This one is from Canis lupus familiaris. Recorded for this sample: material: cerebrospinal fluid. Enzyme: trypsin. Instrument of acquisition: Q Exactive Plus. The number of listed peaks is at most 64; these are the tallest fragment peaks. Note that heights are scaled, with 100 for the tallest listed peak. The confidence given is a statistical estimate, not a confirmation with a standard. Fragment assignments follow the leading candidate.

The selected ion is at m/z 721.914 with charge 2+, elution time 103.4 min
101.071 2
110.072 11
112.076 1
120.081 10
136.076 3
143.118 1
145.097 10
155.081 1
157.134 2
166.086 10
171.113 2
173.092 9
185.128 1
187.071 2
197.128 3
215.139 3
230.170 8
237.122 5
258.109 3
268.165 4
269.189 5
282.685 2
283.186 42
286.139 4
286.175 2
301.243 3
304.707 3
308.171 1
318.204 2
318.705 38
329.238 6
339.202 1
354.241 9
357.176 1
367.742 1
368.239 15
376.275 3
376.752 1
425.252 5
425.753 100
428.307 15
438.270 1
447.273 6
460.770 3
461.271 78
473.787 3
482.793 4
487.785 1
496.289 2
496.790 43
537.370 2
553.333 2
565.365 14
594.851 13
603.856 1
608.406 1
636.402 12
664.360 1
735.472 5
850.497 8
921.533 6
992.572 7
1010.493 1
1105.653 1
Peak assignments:
| m/z | ion |
|---|---|
| 166.086 | y(1)+ +F |
| 237.122 | y(2)+ +A |
| 329.238 | b(1)+ +[TMT6plex]-V |
| 428.307 | b(2)+ +V |
| 565.365 | b(3)+ +H |
| 636.402 | b(4)+ +A |
| 735.472 | b(5)+ +V |
| 850.497 | b(6)+ +D |
| 425.753 | b(6)++ |
| 921.533 | b(7)+ +A |
| 461.271 | b(7)++ |
| 992.572 | b(8)+ +A |
| 496.790 | b(8)++ |
| 1105.653 | b(9)+ +L |
| 553.333 | b(9)++ |
| 603.856 | b(10)++ +T |
| 487.785 | b(8)-H2O++ |
| 594.851 | b(10)-H2O++ |
| 301.243 | a(1)+ |
| 537.370 | a(3)+ |
| 608.406 | a(4)+ |
| 143.118 | int(AV-CO) |
| 145.097 | int(TA-CO) |
| 155.081 | int(TA-H2O) |
| 157.134 | int(AL-CO) |
| 171.113 | int(AV) |
| 173.092 | int(TA) |
| 185.128 | int(AL) |
| 187.071 | int(DA) |
| 197.128 | int(LT-H2O) |
| 215.139 | int(LT) |
| 258.109 | int(DAA) |
| 268.165 | int(ALT-H2O) |
| 286.139 | int(AVD) |
| 286.175 | int(ALT) |
| 308.171 | int(VHA) |
| 357.176 | int(AVDA) |
| 110.072 | immonium H |
| 120.081 | immonium F |
| 230.170 | whole tag |
Suggested sequence: [TMT6plex]-VVHAVDAALTAF (confidence 0.99)
Modified residues: a TMT 6/10/11-plex tag on the N-terminus
Explained intensity: 73%
Cleavages seen: 11 of 11
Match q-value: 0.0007
Species: Canis lupus
Measured neutral mass: 1441.813 Da
Peptide ends: one end was not made by the enzyme